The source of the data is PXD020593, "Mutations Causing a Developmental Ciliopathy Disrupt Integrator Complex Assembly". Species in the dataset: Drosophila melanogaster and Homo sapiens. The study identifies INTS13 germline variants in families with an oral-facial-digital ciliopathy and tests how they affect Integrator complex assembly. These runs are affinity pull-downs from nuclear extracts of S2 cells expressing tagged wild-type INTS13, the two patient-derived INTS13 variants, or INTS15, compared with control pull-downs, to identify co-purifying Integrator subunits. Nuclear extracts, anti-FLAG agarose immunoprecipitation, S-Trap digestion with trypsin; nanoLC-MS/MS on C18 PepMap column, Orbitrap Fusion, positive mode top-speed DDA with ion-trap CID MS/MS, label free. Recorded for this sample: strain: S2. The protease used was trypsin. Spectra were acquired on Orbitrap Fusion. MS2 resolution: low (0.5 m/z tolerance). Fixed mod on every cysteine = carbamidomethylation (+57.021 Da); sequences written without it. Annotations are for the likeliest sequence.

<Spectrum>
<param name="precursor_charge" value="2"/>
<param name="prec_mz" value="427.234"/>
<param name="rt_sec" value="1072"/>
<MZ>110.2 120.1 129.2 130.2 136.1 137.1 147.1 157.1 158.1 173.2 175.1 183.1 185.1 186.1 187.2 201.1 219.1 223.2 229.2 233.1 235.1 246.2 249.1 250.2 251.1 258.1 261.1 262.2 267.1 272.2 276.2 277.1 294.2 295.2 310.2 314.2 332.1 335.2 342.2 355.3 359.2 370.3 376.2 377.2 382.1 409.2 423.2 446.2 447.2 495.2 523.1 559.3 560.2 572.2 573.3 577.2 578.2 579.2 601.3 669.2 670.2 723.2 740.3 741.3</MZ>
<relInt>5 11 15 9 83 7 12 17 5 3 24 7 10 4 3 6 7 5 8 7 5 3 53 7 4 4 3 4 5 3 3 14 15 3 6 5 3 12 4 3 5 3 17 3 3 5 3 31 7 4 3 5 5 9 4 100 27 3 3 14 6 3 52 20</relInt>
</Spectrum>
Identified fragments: y1 at 175.1; y2 at 246.2; y3 at 359.2; y4 at 446.2; y5 at 577.2; y6 at 740.3; b2 at 277.1; b4 at 495.2; y1-H2O at 157.1; y2-NH3 at 229.2; y3-NH3 at 342.2; y5-H2O at 559.3; a2 at 249.1; imm. Y at 136.1; y4 13C at 447.2; y5 13C at 578.2; y6 13C at 741.3
Proposed peptide: IYMSLAR
How sure: confident
Lower-ranked matches: none
Chemical formula: C38H64N10O10S
Monoisotopic mass: 852.4528 Da
Matched intensity: 62%
Cleavages seen: 6 of 6
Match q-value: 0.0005
Source protein: Gag protein (gag, O96739)
Neutral mass: 852.453 Da